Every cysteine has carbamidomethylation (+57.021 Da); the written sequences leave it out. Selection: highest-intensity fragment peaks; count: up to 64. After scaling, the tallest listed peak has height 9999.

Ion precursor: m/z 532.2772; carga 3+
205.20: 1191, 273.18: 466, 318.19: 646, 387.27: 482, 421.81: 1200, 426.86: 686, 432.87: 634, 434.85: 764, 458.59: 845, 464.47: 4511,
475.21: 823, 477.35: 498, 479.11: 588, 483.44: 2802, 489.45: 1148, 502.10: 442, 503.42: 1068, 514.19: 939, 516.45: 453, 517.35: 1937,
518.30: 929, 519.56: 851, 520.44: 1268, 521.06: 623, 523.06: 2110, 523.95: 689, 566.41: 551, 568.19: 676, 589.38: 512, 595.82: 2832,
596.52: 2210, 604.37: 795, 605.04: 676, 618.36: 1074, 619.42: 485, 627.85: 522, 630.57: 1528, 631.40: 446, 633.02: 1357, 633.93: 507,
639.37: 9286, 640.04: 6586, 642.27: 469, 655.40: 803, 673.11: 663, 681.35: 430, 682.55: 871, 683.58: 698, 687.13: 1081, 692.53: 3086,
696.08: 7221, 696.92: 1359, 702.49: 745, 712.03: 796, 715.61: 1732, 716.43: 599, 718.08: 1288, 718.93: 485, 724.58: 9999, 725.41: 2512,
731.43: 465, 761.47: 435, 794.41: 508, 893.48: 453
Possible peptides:
  FGLSGQHHLTPICK [99%]
Formula: C71H111N21O19S
Matched intensity: 52%
Backbone bonds with an ion: 9 of 13
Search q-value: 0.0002
Taxon: Chlamydomonas reinhardtii
Residues whose order the peaks leave open: G5-Q6, P11-K14
Ion assignments:
724.58 → y13++
639.37 → y11++
696.08 → y12++
464.47 → y12+++
595.82 → y10++
483.44 → y13+++
517.35 → y4+
630.57 → y11-H2O++
205.20 → b2+
489.45 → b9++
687.13 → y12-H2O++
618.36 → y5+
503.42 → y8++
434.85 → y7++
318.19 → b3+
432.87 → b8++
619.42 → y5+ 13C
387.27 → b4-H2O+
731.43 → y6+

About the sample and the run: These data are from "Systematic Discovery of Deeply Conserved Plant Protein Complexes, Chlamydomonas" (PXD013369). Species: Chlamydomonas reinhardtii. Recorded for this sample: run type: fraction series; strain: UTEX 2337 (cell wall-less); material: whole cells; extract: nuclear extract (CelLytic PN kit); method: size exclusion fractionation (BioSep-SEC-s4000), Orbitrap Fusion; fraction: 27. The digesting enzyme was trypsin. Fragment m/z values are accurate only to about 0.5.